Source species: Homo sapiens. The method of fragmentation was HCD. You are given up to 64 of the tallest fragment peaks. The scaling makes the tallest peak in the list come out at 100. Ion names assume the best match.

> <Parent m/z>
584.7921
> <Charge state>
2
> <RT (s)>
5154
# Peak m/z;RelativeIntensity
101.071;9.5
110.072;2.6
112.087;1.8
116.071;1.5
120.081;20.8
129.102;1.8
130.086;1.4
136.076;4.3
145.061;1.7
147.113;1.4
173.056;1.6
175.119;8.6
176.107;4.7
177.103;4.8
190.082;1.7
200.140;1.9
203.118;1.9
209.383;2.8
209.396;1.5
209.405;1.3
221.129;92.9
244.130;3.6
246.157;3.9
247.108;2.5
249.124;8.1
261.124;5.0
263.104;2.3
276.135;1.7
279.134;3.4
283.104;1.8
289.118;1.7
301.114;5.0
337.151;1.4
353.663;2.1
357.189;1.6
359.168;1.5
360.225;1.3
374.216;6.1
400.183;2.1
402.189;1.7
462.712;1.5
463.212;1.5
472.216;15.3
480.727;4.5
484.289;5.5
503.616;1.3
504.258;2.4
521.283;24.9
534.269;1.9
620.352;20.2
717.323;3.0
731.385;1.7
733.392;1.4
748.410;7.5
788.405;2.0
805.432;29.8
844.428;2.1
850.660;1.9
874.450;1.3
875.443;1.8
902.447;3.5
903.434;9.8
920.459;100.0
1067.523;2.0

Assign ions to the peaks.
175.119,y1 +R
246.157,y2 +A
374.216,y3 +Q
521.283,y4 +F
620.352,y5 +V
748.410,y6 +Q
805.432,y7 +G
920.459,y8 +N[Deamidated]
1067.523,y9 +F
534.269,y9 2+
249.124,b2 +TF
357.189,y3-NH3
504.258,y4-NH3
731.385,y6-NH3
788.405,y7-NH3
903.434,y8-NH3
221.129,a2
145.061,internal N[Deamidated]G-CO
173.056,internal N[Deamidated]G
263.104,internal FN[Deamidated]
276.135,internal FQ
301.114,internal N[Deamidated]GQ
400.183,internal N[Deamidated]GQV
101.071,imm. Q
112.087,imm. R-NH3
120.081,imm. F

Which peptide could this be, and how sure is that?
TFN[Deamidated]GQVFQAR [near certain, 99%]

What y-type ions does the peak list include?
y1, y2, y3, y4, y5, y6, y7, y8 and y9.

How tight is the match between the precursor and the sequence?
Since the calculated m/z is 584.7909, the error works out to +2.0 ppm.

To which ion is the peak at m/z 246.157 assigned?
The ion observed at m/z 246.157 is y2. It represents the last 2 residues (AR), charge 1+.